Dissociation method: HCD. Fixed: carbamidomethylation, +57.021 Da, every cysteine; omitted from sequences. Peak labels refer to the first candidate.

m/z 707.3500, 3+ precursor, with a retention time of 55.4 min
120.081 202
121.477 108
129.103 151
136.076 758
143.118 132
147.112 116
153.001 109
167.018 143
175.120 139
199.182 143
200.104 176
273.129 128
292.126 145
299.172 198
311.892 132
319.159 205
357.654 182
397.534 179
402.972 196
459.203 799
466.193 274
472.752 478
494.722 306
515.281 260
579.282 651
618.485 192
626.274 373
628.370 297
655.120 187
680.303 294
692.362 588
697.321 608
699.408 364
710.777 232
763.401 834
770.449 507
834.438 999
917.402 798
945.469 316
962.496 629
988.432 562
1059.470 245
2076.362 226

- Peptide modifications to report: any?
  Yes. The peptide carries the following: oxidation on M18.

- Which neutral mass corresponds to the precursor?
  Evaluating 3 × (m/z − 1.00728) gives 2119.028 Da.

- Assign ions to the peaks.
  y1: 147.112
y3: 319.159
y4: 466.193
y5: 579.282
y6: 692.362
y7: 763.401
y8: 834.438
y9: 962.496
b6: 626.274
b7: 697.321
b9: 917.402
b10: 988.432
b11: 1059.470
y1-H2O: 129.103
y5-CH4SO: 515.281
y9-NH3: 945.469
y9-H2O 2+: 472.752
QA internal: 200.104
AYG internal: 292.126
AVQ internal: 299.172
imm Y: 136.076

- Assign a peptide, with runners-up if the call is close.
  NPDEAVAYGAAVQAAILM[Oxidation]GDK
Reliability: 0.98